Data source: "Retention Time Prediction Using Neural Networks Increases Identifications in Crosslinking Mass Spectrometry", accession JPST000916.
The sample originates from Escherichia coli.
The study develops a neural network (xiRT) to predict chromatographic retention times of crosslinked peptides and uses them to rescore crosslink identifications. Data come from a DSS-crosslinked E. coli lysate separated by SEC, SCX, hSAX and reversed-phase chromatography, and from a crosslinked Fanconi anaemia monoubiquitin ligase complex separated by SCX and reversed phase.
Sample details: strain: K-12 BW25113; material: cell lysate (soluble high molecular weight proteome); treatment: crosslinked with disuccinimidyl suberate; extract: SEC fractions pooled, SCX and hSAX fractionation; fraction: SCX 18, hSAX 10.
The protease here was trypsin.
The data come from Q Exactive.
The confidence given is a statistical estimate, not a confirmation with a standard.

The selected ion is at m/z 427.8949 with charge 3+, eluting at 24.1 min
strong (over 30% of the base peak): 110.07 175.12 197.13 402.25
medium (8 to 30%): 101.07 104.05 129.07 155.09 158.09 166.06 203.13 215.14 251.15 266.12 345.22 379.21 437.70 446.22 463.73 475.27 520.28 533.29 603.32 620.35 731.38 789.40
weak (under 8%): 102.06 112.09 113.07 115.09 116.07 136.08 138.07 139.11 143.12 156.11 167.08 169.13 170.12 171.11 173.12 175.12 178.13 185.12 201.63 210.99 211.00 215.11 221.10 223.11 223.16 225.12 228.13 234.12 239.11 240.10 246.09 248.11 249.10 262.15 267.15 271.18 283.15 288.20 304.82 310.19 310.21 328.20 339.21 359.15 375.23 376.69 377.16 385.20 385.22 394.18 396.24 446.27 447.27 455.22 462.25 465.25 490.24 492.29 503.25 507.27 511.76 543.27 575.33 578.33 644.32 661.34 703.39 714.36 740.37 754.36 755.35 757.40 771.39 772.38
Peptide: EIIHQQMGGLR
Probability correct: 99%
Other candidates: none found
Theoretical neutral mass: 1280.6659 Da; Error: -2.4 ppm; Explained intensity: 63%; Bonds covered: 9 of 10; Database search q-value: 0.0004; From protein: Inosine-5'-monophosphate dehydrogenase (guaB, P0ADG8); Taxon: Escherichia coli; Neutral mass: 1280.663 Da
Labelled peaks: Imm-Q 101.07 | a1 102.06 | Imm-M 104.05 | Imm-H 110.07 | Imm-R-NH3 112.09 | internal GL-CO 143.12 | y1-NH3 158.09 | internal GL 171.11 | y3²⁺ 173.12 | y1 175.12 | y4²⁺ 201.63 | a2 215.14 | internal IH-CO 223.16 | b2-H2O 225.12 | internal GGL 228.13 | internal MGG 246.09 | internal IH 251.15 | internal HQ 266.12 | y5²⁺ 267.15 | y2-NH3 271.18 | y2 288.20 | y3-NH3 328.20 | y3 345.22 | internal IHQ 379.21 | y4-NH3 385.22 | internal HQQ 394.18 | y4 402.25 | y8-NH3²⁺ 455.22 | y8²⁺ 463.73 | b4-H2O 475.27 | internal IIHQ 492.29 | internal IHQQ 507.27 | y9-NH3²⁺ 511.76 | y9²⁺ 520.28 | y5 533.29 | b5-H2O 603.32 | y6-NH3 644.32 | y6 661.34 | b6-H2O 731.38 | y7-NH3 772.38 | y7 789.40